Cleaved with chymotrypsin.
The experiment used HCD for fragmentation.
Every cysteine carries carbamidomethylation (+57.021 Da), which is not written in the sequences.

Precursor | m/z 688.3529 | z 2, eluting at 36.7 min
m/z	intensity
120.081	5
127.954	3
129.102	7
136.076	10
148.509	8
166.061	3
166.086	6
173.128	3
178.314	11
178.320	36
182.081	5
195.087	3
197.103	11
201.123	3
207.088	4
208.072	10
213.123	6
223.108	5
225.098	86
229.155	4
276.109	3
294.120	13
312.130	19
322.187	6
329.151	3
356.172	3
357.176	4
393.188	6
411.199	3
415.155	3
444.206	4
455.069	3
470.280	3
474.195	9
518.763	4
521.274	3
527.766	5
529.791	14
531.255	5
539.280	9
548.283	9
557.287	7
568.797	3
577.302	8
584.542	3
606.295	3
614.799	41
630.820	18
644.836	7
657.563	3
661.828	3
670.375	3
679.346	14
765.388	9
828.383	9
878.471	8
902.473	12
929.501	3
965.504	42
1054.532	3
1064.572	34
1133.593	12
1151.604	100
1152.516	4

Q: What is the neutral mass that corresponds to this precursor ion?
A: A neutral mass of 1374.691 Da follows from (m/z − 1.00728) × 2.

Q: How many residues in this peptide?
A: Peptide length = 13 residues.

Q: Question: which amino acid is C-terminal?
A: F = phenylalanine.

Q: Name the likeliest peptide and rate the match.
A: SHSVSLTRGEVGF
Certainty: 99%

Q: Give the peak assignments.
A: y(1) at 166.086 | y(2) at 223.108 | y(7) at 765.388 | y(8) at 878.471 | y(9) at 965.504 | y(10) at 1064.572 | y(11) at 1151.604 | y(12)++ at 644.836 | b(2) at 225.098 | b(3) at 312.130 | b(4) at 411.199 | b(10) at 1054.532 | b(10)++ at 527.766 | b(11)++ at 577.302 | y(11)-H2O at 1133.593 | b(2)-H2O at 207.088 | b(3)-H2O at 294.120 | b(4)-H2O at 393.188 | b(10)-H2O++ at 518.763 | a(2) at 197.103 | prec-H2O++ at 679.346 | internal-SL-CO at 173.128 | internal-SL at 201.123 | imm. F at 120.081

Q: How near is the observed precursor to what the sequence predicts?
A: The theoretical value, m/z 688.3519, yields a relative error of +1.5 ppm.